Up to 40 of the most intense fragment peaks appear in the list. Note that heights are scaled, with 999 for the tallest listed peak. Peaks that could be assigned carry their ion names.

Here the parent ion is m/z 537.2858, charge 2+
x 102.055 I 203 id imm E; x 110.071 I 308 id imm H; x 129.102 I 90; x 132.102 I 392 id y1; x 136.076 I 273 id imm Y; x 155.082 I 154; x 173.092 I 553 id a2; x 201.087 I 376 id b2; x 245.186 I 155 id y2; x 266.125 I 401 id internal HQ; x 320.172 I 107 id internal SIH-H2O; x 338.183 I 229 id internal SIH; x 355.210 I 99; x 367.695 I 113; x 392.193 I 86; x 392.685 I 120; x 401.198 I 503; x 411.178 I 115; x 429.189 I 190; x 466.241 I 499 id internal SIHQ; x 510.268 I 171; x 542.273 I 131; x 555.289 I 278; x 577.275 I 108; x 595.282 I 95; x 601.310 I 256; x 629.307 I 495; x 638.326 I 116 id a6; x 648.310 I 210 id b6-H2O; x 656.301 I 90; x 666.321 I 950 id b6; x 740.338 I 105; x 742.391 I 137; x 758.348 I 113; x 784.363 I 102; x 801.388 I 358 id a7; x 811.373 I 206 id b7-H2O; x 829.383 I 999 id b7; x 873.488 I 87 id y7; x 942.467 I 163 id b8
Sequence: AESIHQYLL
Conf.: probable
Modified residues: none | Chemical formula: C49H76N12O15 | Theoretical neutral mass: 1072.5553 Da | Precursor mass error: +1.6 ppm | Cleavages seen: 4 of 8 | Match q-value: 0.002 | Observed mass: 1072.557 Da | Order taken from the database: A1-E2, S3-Q6
Looks chimeric with: QGGWLSEAII/2 at m/z 537.28, with 429.19 is b4; 542.27 is b5; 629.31 is b6; 758.35 is b7

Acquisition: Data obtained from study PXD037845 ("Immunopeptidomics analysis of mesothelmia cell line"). Taxonomy: Homo sapiens. Enzyme field: none; sample not digested. Spectrometer: Orbitrap Fusion.